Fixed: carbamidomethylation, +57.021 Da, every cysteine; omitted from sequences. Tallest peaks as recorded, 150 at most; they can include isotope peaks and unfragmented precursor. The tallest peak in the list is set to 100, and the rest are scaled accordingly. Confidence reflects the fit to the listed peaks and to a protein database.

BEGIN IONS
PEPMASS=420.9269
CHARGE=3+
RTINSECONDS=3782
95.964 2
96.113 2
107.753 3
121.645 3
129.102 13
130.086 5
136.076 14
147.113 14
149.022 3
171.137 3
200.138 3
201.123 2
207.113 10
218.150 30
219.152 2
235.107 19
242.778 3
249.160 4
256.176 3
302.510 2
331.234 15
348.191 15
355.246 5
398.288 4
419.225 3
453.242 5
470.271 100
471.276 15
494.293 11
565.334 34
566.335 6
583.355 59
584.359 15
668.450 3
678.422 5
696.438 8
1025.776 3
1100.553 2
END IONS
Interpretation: RVVDLIAYIAK 99%
Mods: none
Calculated mass: 1259.7602 Da
Mass error: -1.0 ppm
Protein: Glyceraldehyde-3-phosphate dehydrogenase (ASPBRDRAFT_196232, A0A1L9UKG1)
Annotation: 129.102 y1-H2O, 130.086 y1-NH3, 136.076 imm(Y), 147.113 y1, 200.138 y2-H2O, 201.123 y2-NH3, 207.113 internal AY-CO, 218.150 y2, 219.152 y2 iso1, 235.107 internal AY, 256.176 b2, 331.234 y3, 348.191 internal IAY, 355.246 b3, 453.242 b4-NH3, 470.271 b4, 471.276 b4 iso1, 494.293 y4, 565.334 y5, 566.335 y5 iso1, 583.355 b5, 584.359 b5 iso1, 678.422 y6, 696.438 b6

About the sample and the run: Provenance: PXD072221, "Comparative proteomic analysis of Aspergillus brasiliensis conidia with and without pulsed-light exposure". Sample source (organism): Aspergillus brasiliensis CBS 101740. Recorded for this sample: strain: CBS 101740; material: conidia; treatment: pulsed light; dose: 1.24 J/cm2. Peptides were produced with trypsin as the protease. The experiment used Q Exactive HF as its mass spectrometer.